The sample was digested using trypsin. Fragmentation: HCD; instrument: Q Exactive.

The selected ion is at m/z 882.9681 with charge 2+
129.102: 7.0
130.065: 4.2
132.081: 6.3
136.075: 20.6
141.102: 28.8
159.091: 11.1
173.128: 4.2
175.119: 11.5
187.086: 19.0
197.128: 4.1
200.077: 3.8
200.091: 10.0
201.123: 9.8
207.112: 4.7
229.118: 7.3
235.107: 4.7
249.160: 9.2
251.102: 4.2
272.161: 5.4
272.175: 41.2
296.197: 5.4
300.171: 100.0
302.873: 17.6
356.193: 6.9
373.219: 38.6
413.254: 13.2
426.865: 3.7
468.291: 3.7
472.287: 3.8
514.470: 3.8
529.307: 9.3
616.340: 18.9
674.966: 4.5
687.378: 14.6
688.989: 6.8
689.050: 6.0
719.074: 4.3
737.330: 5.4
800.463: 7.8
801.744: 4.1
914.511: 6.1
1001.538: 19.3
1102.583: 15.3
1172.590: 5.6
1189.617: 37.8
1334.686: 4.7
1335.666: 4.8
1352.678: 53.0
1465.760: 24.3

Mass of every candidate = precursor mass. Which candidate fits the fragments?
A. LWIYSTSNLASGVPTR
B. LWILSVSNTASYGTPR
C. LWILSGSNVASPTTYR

A; LWIYSTSNLASGVPTR. Tally of matched b and y ions: 15 for A, 7 for B and 5 for C.

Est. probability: 0.99
Matched peaks:
imm(Y)	136.075
imm(W)	159.091
y1	175.119
int VP	197.128
int YS	251.102
int LAS	272.161
a2	272.175
b2	300.171
y3-NH3	356.193
y3	373.219
b3	413.254
y4	472.287
y5	529.307
y6	616.340
y7	687.378
y8	800.463
y9	914.511
y10	1001.538
y11	1102.583
y12-NH3	1172.590
y12	1189.617
y13	1352.678
y14	1465.760